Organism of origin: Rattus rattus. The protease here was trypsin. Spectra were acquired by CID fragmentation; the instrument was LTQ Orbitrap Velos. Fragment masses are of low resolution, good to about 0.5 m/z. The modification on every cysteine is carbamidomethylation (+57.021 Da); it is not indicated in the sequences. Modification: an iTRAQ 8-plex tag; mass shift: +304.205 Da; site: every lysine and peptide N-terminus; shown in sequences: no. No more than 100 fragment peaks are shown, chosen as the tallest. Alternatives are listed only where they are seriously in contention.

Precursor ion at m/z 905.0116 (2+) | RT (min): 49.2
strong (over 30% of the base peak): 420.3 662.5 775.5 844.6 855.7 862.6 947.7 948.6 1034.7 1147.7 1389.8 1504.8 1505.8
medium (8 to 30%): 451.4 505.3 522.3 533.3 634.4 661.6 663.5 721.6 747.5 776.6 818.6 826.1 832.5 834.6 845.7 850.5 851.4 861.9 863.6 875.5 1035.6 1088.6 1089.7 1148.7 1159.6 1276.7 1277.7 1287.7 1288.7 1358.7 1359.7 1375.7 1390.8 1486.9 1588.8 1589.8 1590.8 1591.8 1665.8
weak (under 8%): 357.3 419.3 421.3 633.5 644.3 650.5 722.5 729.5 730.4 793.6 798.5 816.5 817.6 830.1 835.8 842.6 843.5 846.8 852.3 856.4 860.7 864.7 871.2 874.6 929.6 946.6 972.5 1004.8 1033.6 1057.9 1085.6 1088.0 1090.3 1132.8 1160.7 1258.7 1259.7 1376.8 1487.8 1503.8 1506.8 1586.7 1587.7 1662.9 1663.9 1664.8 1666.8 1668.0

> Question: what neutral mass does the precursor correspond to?
1808.009 Da, which is the difference m/z − 1.00728 multiplied by 2.

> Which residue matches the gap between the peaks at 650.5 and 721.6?
The spacing comes out at 71.1. That corresponds to alanine (A), residue mass 71.0.

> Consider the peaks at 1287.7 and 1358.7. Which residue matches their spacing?
The spacing of 71.0 matches alanine (A), whose residue mass is 71.0.

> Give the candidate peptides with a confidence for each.
DIELSPEAQAK, probability 99%

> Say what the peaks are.
451.4: y1, 522.3: y2, 650.5: y3, 721.6: y4, 850.5: y5, 947.7: y6, 1034.7: y7, 1147.7: y8, 1276.7: y9, 1389.8: y10, 420.3: b1, 533.3: b2, 662.5: b3, 775.5: b4, 862.6: b5, 1088.6: b7, 1159.6: b8, 1287.7: b9, 1358.7: b10, 633.5: y3-NH3, 832.5: y5-H2O, 929.6: y6-H2O, 1258.7: y9-H2O, 844.6: b5-H2O, 634.4: a3, 747.5: a4, 505.3: a2 or y2-NH3, 421.3: b1 M+1, 663.5: b3 M+1, 722.5: y4 M+1, 776.6: b4 M+1, 845.7: b5-H2O M+1, 863.6: b5 M+1, 948.6: y6 M+1, 1035.6: y7 M+1, 1089.7: b7 M+1, 1148.7: y8 M+1, 1160.7: b8 M+1, 1277.7: y9 M+1, 1288.7: b9 M+1, 1359.7: b10 M+1, 1390.8: y10 M+1

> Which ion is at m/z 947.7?
Ion: y6. m/z: 947.7. Corresponds to the last 6 residues (PEAQAK), charge 1+.

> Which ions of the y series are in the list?
y1, y2, y3, y4, y5, y6, y7, y8, y9 and y10.

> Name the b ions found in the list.
b1, b2, b3, b4, b5, b7, b8, b9 and b10.

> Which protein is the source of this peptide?
Monofunctional C1-tetrahydrofolate synthase, mitochondrial (Mthfd1l, B2GUZ3, Rattus norvegicus), residues 880 to 890.